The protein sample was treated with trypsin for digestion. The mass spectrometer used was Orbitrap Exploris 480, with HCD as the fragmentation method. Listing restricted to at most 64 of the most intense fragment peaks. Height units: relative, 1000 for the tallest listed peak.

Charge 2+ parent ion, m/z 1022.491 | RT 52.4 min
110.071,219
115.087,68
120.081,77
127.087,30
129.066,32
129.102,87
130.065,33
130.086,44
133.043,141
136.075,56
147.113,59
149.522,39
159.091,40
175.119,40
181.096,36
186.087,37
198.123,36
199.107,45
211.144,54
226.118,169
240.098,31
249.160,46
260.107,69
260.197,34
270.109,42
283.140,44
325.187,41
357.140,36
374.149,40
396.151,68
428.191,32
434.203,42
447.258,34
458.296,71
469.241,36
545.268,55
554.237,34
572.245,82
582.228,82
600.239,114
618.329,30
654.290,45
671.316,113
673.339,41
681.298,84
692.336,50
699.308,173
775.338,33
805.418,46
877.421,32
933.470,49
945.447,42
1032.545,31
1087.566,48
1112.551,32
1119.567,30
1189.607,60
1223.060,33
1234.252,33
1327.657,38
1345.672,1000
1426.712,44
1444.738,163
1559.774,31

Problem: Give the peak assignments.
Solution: 147.11 y1 +K; 545.27 y5; 692.34 y6 +F; 805.42 y7 +I; 933.47 y8 +Q; 1032.55 y9 +V; 1119.57 y10 +S; 1345.67 y12 +PE; 673.34 y12++; 1444.74 y13 +V; 357.14 b4; 600.24 b6 +GW; 699.31 b7 +V; 129.10 y1-H2O; 130.09 y1-NH3; 1327.66 y12-H2O; 396.15 b5-H2O; 582.23 b6-H2O; 681.30 b7-H2O; 572.25 a6; 671.32 a7; 270.11 internal-GPD; 110.07 immonium H; 120.08 immonium F; 159.09 immonium W

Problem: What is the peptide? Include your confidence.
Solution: SGPDGWVPESVQIFSHSSK - very high

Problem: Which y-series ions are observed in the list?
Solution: y1, y5, y6, y7, y8, y9, y10, y12 and y13.